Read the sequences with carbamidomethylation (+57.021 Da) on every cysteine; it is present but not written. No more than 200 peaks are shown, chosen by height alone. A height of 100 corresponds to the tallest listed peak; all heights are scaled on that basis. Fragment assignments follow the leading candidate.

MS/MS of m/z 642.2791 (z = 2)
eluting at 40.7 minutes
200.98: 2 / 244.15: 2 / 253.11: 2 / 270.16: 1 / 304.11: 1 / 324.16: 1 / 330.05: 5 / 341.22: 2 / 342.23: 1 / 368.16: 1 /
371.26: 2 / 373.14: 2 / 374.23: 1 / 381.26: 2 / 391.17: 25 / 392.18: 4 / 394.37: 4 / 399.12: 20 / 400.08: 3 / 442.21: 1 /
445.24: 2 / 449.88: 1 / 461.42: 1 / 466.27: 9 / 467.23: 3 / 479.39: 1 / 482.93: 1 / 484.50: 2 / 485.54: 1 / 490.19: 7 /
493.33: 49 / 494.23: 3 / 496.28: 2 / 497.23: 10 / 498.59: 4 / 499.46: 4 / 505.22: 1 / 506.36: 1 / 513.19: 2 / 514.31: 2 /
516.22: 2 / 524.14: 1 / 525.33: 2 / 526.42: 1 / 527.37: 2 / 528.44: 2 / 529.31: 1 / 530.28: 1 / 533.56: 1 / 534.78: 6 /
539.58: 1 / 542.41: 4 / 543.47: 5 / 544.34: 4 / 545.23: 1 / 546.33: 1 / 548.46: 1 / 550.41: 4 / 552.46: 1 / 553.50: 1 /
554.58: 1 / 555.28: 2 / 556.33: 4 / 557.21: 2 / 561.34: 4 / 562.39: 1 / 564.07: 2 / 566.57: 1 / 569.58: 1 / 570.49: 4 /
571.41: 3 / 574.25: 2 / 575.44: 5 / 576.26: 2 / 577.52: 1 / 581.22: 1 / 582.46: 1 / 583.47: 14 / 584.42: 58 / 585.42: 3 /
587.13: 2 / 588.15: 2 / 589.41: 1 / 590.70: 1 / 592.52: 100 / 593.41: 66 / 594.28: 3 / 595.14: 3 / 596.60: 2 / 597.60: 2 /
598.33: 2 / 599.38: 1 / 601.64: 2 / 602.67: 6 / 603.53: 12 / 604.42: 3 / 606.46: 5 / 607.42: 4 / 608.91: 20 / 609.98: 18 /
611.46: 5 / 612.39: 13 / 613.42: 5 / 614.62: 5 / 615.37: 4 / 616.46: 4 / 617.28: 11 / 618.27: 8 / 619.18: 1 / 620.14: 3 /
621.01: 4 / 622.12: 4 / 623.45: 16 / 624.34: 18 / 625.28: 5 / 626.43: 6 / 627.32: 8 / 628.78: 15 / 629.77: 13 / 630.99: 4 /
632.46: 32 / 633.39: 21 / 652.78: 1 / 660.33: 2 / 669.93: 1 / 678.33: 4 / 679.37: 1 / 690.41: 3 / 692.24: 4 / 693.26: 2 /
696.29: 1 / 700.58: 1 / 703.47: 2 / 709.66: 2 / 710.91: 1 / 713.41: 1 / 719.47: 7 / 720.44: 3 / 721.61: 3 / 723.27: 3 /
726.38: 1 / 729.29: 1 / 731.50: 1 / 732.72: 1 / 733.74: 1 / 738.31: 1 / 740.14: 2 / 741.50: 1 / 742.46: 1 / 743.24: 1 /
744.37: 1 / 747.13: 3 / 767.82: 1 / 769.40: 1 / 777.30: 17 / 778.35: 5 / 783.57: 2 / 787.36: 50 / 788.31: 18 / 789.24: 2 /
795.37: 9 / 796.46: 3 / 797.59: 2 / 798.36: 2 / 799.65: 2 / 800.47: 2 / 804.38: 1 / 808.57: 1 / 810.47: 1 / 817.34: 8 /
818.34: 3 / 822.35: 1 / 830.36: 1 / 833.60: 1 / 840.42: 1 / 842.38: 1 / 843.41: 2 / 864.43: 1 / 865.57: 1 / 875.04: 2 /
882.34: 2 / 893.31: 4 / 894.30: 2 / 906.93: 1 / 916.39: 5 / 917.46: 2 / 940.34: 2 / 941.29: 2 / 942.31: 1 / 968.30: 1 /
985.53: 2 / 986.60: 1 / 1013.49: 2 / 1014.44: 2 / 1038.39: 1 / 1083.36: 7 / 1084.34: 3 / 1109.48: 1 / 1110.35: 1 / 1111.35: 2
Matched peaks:
| m/z | ion |
|---|---|
| 200.98 | b2 |
| 373.14 | y3-H2O |
| 391.17 | y3 |
| 392.18 | y3+i |
| 399.12 | b4-H3PO4 |
| 400.08 | b4-H3PO4+i |
| 490.19 | y4 |
| 493.33 | y9-H3PO4²⁺ |
| 497.23 | b4 |
| 561.34 | y5 |
| 562.39 | y5+i |
| 690.41 | y6 |
| 723.27 | b6 |
| 787.36 | y7 |
| 788.31 | y7+i |
| 795.37 | b8-H3PO4 |
| 796.46 | b8-H3PO4+i |
| 893.31 | b8 |
| 894.30 | b8+i |
| 916.39 | y8 |
| 917.46 | y8+i |
| 985.53 | y9-H3PO4 |
| 986.60 | y9-H3PO4+i |
| 1083.36 | y9 |
| 1084.34 | y9+i |
Proposed sequence: VTS[Phospho]EPEAVSER
Probability: 99%
Chemical formula: C49H83N14O24P; Mass error: -0.5 ppm; Matched intensity: 23%; Cleavages seen: 7 of 10; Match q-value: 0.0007; From protein: Microtubule-associated protein 2 (Map2, P20357); Taxon: Mus musculus

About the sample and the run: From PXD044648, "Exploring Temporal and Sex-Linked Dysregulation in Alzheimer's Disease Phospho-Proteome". The origin of the sample is Mus musculus. Sample details: material: hippocampus; time: 9 months of age; extract: TiO2-enriched phosphopeptides. The proteins had been digested by trypsin. Data were collected with CID fragmentation on LTQ Orbitrap Elite. The fragment scans are low resolution (about ±0.5 m/z).